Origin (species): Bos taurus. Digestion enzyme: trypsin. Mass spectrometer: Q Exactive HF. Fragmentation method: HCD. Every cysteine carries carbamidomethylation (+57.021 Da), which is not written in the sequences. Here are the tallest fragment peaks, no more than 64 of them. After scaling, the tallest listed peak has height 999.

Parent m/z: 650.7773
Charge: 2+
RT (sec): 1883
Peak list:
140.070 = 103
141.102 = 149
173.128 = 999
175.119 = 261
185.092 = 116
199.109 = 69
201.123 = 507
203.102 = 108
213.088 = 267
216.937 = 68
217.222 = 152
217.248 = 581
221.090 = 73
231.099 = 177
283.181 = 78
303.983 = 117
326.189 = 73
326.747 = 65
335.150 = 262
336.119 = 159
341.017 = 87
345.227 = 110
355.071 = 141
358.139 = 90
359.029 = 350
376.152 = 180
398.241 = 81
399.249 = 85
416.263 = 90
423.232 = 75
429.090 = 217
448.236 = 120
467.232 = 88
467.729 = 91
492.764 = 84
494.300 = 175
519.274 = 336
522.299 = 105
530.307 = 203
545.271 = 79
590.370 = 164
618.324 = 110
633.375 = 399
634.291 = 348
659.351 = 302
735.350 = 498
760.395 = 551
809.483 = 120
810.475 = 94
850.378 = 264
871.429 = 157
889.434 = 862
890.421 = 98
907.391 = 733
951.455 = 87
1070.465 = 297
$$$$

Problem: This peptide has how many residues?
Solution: 11 residues in total.

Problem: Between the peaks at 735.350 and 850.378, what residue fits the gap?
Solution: The spacing comes out at 115.028. That corresponds to aspartate (D), residue mass 115.027.

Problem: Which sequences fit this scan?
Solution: ETYGDTDAICR
Probability correct: 99%

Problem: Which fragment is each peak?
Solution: y1 = 175.119, a2 = 203.102, b2-H2O = 213.088, b2 = 231.099, y2 = 335.150, int(YGD) = 336.119, b3-H2O = 376.152, y3 = 448.236, y4 = 519.274, y5 = 634.291, y6 = 735.350, y7 = 850.378, y8 = 907.391, y9 = 1070.465

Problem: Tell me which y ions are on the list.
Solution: y1, y2, y3, y4, y5, y6, y7, y8 and y9.